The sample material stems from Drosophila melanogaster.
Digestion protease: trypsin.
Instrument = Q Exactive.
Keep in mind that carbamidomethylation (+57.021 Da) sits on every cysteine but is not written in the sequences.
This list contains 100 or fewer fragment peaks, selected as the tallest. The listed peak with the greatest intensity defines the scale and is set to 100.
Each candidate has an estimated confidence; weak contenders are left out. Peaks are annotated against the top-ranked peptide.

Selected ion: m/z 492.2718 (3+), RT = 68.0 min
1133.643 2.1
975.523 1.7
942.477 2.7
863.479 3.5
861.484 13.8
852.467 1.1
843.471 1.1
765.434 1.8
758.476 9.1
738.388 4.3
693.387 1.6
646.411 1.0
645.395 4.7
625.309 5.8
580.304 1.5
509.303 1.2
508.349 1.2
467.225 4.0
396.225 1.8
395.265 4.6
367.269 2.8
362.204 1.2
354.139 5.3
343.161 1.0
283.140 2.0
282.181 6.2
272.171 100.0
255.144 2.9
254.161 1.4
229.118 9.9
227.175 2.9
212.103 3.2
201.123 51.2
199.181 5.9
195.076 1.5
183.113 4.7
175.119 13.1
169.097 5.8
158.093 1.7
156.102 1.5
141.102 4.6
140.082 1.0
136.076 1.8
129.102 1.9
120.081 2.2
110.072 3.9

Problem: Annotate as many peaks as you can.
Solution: {"110.072": "immonium H", "141.102": "PA-CO internal", "158.093": "y1-NH3", "169.097": "PA internal", "175.119": "y1", "199.181": "LL-CO internal", "201.123": "a2", "212.103": "NP internal", "227.175": "LL internal", "229.118": "b2", "254.161": "y2-H2O", "255.144": "y2-NH3", "272.171": "y2", "282.181": "PAL internal", "283.140": "NPA internal", "343.161": "b3", "354.139": "HTD internal", "395.265": "PALL internal", "396.225": "LNPA internal", "467.225": "LHTD internal", "508.349": "PALLL internal", "625.309": "y5", "738.388": "y6"}

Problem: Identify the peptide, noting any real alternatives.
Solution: DLNPALLLHTDPR (high, 99%)

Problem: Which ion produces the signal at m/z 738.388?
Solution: At m/z 738.388 the ion is y6, which denotes the last 6 residues (LHTDPR), charge 1+.